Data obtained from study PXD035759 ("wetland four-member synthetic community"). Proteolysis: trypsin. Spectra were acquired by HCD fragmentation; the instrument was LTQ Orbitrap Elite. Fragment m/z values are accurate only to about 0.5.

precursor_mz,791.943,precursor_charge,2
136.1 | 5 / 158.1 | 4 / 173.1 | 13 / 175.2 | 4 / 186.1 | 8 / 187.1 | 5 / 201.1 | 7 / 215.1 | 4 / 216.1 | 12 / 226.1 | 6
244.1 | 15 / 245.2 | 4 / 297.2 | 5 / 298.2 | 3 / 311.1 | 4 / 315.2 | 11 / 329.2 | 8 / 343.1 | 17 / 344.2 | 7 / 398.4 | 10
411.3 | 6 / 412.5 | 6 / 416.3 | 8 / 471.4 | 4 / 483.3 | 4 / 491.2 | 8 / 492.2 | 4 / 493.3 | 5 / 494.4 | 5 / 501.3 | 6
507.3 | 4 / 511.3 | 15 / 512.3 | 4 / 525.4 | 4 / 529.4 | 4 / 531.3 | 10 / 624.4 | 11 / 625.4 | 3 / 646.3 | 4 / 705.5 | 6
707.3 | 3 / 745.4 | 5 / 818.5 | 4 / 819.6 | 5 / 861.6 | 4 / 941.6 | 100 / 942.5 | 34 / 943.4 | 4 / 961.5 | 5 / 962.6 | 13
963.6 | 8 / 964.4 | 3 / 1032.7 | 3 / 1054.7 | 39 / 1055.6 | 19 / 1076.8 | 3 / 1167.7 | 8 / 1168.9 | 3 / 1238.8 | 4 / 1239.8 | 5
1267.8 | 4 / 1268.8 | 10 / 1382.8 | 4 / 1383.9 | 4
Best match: TVNTLLPVVDNLER (0.99)
Modifications: none
Chemical formula: C69H119N19O23
Calculated mass: 1581.8726 Da
Share of listed intensity explained: 58%
Bond coverage: 9 of 13
From protein: Protein GrpE (grpE, B8I306)
Residues: 96-109
Organism: Ruminiclostridium cellulolyticum
Ion assignments:
m/z 158.1: y1-NH3
m/z 173.1: a2
m/z 175.2: y1
m/z 201.1: b2
m/z 297.2: b3-H2O
m/z 315.2: b3
m/z 416.3: b4
m/z 471.4: y8 2+
m/z 501.3: a5
m/z 511.3: b5-H2O
m/z 529.4: b5
m/z 531.3: y4
m/z 624.4: b6-H2O
m/z 646.3: y5
m/z 745.4: y6
m/z 941.6: y8
m/z 942.5: y8 iso1
m/z 1054.7: y9
m/z 1055.6: y9 iso1
m/z 1167.7: y10
m/z 1168.9: y10 iso1
m/z 1268.8: y11
m/z 1382.8: y12